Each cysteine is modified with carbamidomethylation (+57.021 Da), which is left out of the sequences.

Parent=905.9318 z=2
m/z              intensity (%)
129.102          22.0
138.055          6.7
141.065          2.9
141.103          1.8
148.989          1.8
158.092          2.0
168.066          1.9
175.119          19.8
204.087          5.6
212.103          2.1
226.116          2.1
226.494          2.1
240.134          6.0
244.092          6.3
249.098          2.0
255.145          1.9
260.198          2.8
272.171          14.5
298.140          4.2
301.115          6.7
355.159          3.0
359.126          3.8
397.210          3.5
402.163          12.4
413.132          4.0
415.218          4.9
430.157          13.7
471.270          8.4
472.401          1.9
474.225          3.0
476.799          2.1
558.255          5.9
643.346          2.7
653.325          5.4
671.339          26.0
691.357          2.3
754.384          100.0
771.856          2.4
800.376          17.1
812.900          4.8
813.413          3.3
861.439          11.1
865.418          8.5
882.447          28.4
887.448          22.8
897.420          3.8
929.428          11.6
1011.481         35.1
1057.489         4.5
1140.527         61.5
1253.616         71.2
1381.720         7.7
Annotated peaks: 175.12 is y1 | 272.17 is y2 | 471.27 is y4 | 754.38 is y7 | 882.45 is y8 | 1011.48 is y9 | 1140.53 is y10 | 1253.62 is y11 | 1381.72 is y12 | 691.36 is y12 2+ | 812.90 is y14 2+ | 301.12 is b3 | 430.16 is b4 | 558.26 is b5 | 671.34 is b6 | 800.38 is b7 | 929.43 is b8 | 1057.49 is b9 | 158.09 is y1-NH3 | 255.15 is y2-NH3 | 865.42 is y8-NH3 | 413.13 is b4-NH3 | 653.33 is b6-H2O | 402.16 is a4 | 643.35 is a6 | 897.42 is p-NH3 2+ | 244.09 is NE internal | 355.16 is EQP internal
Best candidate: ADNEKLEEQPGEQAPR (99%)
Mods: none | Chemical formula: C74H119N23O30 | Calculated mass: 1809.8493 Da | Mass error: -0.2 ppm | Share of listed intensity explained: 80% | Backbone bonds with an ion: 11 of 15 | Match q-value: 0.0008 | Organism: Mus musculus | Measured neutral mass: 1809.849 Da

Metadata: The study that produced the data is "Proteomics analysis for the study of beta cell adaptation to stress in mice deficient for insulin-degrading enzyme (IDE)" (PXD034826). Sample origin: Mus musculus. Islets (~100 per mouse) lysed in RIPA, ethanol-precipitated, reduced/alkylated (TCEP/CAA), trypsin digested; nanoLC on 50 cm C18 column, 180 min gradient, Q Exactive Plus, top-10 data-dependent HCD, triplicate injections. Conditions of this sample: strain: NOD; material: pancreatic islets. Protease used: trypsin. Multiply charged fragments may be listed at their singly charged m/z, since the data were charge-deconvoluted.